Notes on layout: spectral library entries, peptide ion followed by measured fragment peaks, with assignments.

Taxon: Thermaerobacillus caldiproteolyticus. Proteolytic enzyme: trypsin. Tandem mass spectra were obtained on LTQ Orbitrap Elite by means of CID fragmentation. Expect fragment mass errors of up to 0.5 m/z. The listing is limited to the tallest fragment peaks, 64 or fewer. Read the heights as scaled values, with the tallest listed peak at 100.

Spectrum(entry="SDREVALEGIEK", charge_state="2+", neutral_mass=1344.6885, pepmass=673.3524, ms2={258.11: 22, 276.11: (20, "y2+"), 308.23: 8, 313.17: 29, 359.12: (12, "b3+"), 398.24: 8, 414.36: 10, 426.28: 30, 429.31: (7, "y4-NH3+"), 432.29: 7, 446.25: (50, "y4+"), 447.75: 12, 470.06: 8, 480.23: 8, 509.24: 9, 526.42: 8, 537.60: 11, 547.76: 17, 548.44: 9, 554.37: 41, 555.47: 18, 557.44: 9, 559.38: (11, "a5+"), 560.62: 7, 572.53: (100, "y10++"), 575.32: (17, "y5+"), 587.39: (12, "b5+"), 618.74: 9, 630.61: 16, 638.57: 8, 642.47: 21, 643.40: 12, 646.52: 9, 654.69: 8, 655.46: 68, 656.41: 32, 658.46: (23, "b6+"), 664.19: (43, "precursor-H2O++"), 664.99: 14, 688.41: (11, "y6+"), 743.36: (7, "a7+"), 759.48: (19, "y7+"), 771.56: (33, "b7+"), 772.65: (9, "b7+ isotope"), 858.52: (14, "y8+"), 897.45: 13, 898.46: 11, 900.48: (80, "b8+"), 901.45: (39, "b8+ isotope"), 938.54: 22, 939.51: 13, 940.67: 8, 957.50: (48, "b9+"), 958.43: (25, "b9+ isotope"), 987.58: (17, "y9+"), 997.51: 12, 1042.61: (21, "a10+"), 1043.60: 7, 1070.58: (74, "b10+"), 1071.59: (47, "b10+ isotope"), 1199.66: (56, "b11+"), 1200.64: (33, "b11+ isotope"), 1217.55: 11, 1218.82: 8})
Match confidence: 0.99

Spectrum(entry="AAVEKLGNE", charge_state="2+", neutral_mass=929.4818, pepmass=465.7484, ms2={143.02: (4, "b2+"), 148.03: (2, "y1+"), 169.14: 2, 186.09: 7, 187.12: 9, 188.22: 1, 197.25: 9, 204.13: 17, 205.10: 7, 215.26: 3, 229.06: 2, 233.12: 2, 234.17: 3, 242.08: (8, "b3+"), 261.26: 2, 262.08: (5, "y2+"), 285.10: 1, 300.29: 1, 317.24: 1, 318.22: 6, 319.14: (6, "y3+"), 337.16: 1, 343.21: (2, "a4+"), 350.19: 2, 352.14: 3, 359.06: 4, 371.21: (9, "b4+"), 386.04: 3, 394.88: (100, "y7++"), 421.08: 1, 429.30: 1, 430.28: (14, "y8++"), 431.42: 2, 432.29: (8, "y4+"), 433.17: (1, "y4+ isotope"), 443.39: 2, 447.35: 5, 448.30: 5, 449.07: 1, 456.31: 1, 457.17: 15, 457.90: 1, 499.43: (2, "b5+"), 500.27: 1, 543.30: 1, 560.30: (20, "y5+"), 561.44: (5, "y5+ isotope"), 588.36: 4, 612.41: (5, "b6+"), 613.47: (2, "b6+ isotope"), 669.47: (5, "b7+"), 670.64: (1, "b7+ isotope"), 671.65: 1, 672.33: (2, "y6-NH3+"), 689.44: (49, "y6+"), 690.35: (15, "y6+ isotope"), 716.41: 14, 717.63: 4, 771.53: 2, 783.49: (8, "b8+"), 784.47: (2, "b8+ isotope"), 788.46: (42, "y7+"), 789.45: (12, "y7+ isotope"), 859.81: 1})
Match confidence: 0.99